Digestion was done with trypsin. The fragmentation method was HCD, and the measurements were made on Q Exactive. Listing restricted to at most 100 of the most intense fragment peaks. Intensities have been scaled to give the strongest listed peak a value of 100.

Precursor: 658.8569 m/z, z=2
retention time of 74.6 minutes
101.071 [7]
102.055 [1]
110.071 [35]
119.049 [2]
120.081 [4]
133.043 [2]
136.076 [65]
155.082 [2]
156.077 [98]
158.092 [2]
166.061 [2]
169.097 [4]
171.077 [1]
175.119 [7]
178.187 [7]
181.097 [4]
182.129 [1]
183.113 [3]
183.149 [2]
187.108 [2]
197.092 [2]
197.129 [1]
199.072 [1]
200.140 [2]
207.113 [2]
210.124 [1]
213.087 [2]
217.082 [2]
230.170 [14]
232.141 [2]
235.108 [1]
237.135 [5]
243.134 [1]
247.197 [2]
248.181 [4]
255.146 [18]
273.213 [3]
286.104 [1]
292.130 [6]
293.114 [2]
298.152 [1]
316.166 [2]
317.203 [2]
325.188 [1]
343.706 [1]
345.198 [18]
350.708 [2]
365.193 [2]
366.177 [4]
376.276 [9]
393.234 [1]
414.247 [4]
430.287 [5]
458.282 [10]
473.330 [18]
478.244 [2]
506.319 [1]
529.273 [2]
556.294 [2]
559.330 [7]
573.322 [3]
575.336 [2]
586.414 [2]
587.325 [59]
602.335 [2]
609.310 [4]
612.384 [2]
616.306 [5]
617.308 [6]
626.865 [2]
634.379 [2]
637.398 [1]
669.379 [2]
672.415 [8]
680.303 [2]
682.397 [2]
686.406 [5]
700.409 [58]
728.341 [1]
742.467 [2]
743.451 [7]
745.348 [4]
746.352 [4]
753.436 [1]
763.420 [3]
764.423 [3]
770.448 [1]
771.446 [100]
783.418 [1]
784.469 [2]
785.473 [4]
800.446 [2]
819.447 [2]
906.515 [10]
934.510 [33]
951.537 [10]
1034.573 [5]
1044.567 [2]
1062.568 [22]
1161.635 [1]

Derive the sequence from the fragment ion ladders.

The precursor's neutral mass is 1315.699 Da, given m/z 658.8569 and charge 2+.

y series | from C-terminus | start H2O + H+ (19.018):
y1 156.077: +137.059 = H
y2 255.146: +99.069 = V
y(n) 617.308: +362.162 = residues not identified by this step
Gap between the last y ion and the whole peptide (MH+): 699.40 = residues not identified by this step

Take a proton (1.007) as the start and read the b series from the N-terminus:
b1 345.198: +344.191 = D with the terminal +229.16
b2 458.282: +113.084 = L/I
b3 587.325: +129.043 = E
b4 700.409: +113.084 = L/I
b5 771.446: +71.037 = A
b6 934.510: +163.064 = Y
b7 1062.568: +128.058 = Q
b8 1161.635: +99.067 = V
Between the last b ion and the whole peptide (MH+ - H2O): 137.06 = H

Assigned peptide (+229.16)-DLELAYQVH, theoretical mass 1315.698 Da. These steps cannot tell L from I.

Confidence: very high, 99%
Marked peaks:
156.077 → y1 +H
255.146 → y2 +V
617.308 → y5 +AYQ
345.198 → b1 +(+229.16)-D
458.282 → b2 +L
587.325 → b3 +E
700.409 → b4 +L
771.446 → b5 +A
934.510 → b6 +Y
1062.568 → b7 +Q
1161.635 → b8 +V
237.135 → y2-H2O
365.193 → y3-H2O
366.177 → y3-NH3
478.244 → y8-NH3++
682.397 → b4-H2O
753.436 → b5-H2O
1044.567 → b7-H2O
317.203 → a1
430.287 → a2
559.330 → a3
672.415 → a4
743.451 → a5
906.515 → a6
1034.573 → a7
207.113 → int(AY-CO)
235.108 → int(AY)
243.134 → int(LE)
292.130 → int(YQ)
101.071 → immonium Q
102.055 → immonium E
110.071 → immonium H
136.076 → immonium Y
230.170 → intact tag